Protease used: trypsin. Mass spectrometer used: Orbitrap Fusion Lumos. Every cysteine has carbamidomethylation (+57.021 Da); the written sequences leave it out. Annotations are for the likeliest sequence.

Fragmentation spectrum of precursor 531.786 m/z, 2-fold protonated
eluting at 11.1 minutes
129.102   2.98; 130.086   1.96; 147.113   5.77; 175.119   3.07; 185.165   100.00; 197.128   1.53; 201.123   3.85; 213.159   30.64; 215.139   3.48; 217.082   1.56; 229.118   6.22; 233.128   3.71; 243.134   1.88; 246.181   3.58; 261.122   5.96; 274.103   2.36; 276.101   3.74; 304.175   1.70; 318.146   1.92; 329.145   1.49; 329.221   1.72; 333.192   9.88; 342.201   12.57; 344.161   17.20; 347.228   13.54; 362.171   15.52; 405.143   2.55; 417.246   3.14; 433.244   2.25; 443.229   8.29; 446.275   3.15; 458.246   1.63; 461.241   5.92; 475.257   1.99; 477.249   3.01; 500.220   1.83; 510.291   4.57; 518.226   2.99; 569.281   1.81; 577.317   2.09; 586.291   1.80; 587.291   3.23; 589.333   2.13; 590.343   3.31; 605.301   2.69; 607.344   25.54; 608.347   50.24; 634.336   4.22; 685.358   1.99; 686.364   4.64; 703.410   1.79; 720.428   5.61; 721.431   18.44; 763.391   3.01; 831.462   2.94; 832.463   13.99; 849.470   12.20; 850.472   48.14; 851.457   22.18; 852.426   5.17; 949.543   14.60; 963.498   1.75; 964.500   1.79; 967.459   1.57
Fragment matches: y1-H2O 129.102, y1-NH3 130.086, y1 147.113, a2 185.165, b2 213.159, int SEG 274.103, y2 333.192, int SEGM 405.143, y3 446.275, y4 577.317, y5 634.336, y8 963.498, y8 isotope 964.500
Call: VISEGMLWK, probability 99%
Modifications: none
Monoisotopic mass: 1061.5580 Da
Share of listed intensity explained: 30%
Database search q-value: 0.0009
Order not shown by the fragments: S3-E4